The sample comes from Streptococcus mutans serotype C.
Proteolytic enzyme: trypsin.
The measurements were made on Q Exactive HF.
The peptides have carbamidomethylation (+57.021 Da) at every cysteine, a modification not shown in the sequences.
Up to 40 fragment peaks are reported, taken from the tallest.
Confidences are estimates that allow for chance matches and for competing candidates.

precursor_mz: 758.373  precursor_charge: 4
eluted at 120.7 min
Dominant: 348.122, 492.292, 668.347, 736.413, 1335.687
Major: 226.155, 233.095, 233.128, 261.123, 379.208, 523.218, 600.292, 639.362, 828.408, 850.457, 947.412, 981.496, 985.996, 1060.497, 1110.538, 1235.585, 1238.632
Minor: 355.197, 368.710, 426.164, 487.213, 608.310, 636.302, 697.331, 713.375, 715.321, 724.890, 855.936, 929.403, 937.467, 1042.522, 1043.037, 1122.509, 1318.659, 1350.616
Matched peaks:
int PK 226.155
b2 233.095
int PY-CO 233.128
int PY 261.123
b3 348.122
int PKE 355.197
y6²⁺ 368.710
y3 379.208
int YFD 426.164
y4 492.292
int PYFD 523.218
int PYFDL 636.302
y5 639.362
y11²⁺ 668.347
int PKEMNP 697.331
y12²⁺ 724.890
y6 736.413
y7 850.457
y14²⁺ 855.936
b9-H2O 929.403
y15²⁺ 937.467
b9 947.412
y8 981.496
y16²⁺ 985.996
b10 1060.497
y9 1110.538
y10 1238.632
y11-NH3 1318.659
y11 1335.687
Peptide call: TMDIGGDKELPYFDLPKEMNPFLGFR
Confidence: 0.99
Alternative assignments: none close
Modified residues: none
Calculated monoisotopic mass: 3029.4667 Da
Bonds covered: 16 of 25
From protein: Phosphoenolpyruvate-protein phosphotransferase (ptsI, P45595)
Precursor neutral mass: 3029.463 Da